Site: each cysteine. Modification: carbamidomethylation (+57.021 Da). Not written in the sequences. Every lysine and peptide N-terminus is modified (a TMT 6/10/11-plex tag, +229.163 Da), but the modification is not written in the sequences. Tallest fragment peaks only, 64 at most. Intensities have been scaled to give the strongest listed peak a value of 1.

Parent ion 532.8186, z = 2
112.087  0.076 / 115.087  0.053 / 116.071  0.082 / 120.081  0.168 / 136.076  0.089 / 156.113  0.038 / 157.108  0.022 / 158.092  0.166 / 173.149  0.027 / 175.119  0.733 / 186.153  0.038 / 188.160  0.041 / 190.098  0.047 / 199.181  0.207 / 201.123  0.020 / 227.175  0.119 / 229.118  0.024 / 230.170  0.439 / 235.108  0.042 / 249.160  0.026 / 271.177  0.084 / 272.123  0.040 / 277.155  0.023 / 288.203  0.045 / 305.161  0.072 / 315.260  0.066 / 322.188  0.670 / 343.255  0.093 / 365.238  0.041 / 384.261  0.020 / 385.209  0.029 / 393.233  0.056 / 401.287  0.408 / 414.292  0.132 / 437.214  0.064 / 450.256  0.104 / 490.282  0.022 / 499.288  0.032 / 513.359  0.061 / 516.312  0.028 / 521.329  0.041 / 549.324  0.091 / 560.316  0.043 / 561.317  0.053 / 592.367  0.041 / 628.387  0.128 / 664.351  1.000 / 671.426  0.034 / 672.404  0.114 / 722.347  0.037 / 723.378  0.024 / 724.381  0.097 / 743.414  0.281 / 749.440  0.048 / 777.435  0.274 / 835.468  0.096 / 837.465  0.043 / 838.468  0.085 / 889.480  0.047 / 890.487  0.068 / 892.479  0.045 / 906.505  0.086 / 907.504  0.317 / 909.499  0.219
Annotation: y1+ 175.119, y2+ 288.203, y3+ 401.287, y4+ 516.312, y6+ 672.404, b1+ 393.233, b2+ 450.256, b3+ 549.324, b4+ 664.351, b5+ 777.435, y1-H2O+ 157.108, y1-NH3+ 158.092, y2-NH3+ 271.177, y3-NH3+ 384.261, y4-NH3+ 499.288, a1+ 365.238, a3+ 521.329, a5+ 749.440, int. LI-CO 199.181, int. DL-CO 201.123, int. LI 227.175, int. DL 229.118, int. GVD 272.123, int. GVDL 385.209, immonium R-NH3 112.087, immonium Y 136.076, tag ion 230.170
Matches:
1. YGVDLIR, 99%
Modified residues: only the fixed ones
Formula: C46[13C]4H82N11[15N]O13
Share of listed intensity explained: 55%
Backbone bonds with an ion: 6 of 6
Taxon: Homo sapiens
Order not fixed by the main ion series: none

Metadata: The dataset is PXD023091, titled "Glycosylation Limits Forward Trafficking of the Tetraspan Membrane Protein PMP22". The sample analysed here came from Homo sapiens. The study asks how N-glycosylation and ER quality control factors limit plasma membrane trafficking of PMP22 and its Charcot-Marie-Tooth disease variants. Myc-tagged wild type, glycosylation-deficient N41Q and unstable L16P PMP22 were expressed in HEK293 cells and co-immunoprecipitated with anti-myc beads; interacting proteins were quantified by TMT 6-plex against mock (untagged) controls. Recorded for this sample: strain: HEK293; material: cell lysate; treatment: anti-myc co-immunoprecipitation (PMP22 bait); extract: anti-myc immunoprecipitate; method: TMT 6-plex, MudPIT LC-MS/MS. Peptides were generated by digestion with trypsin. Method used for fragmentation: HCD.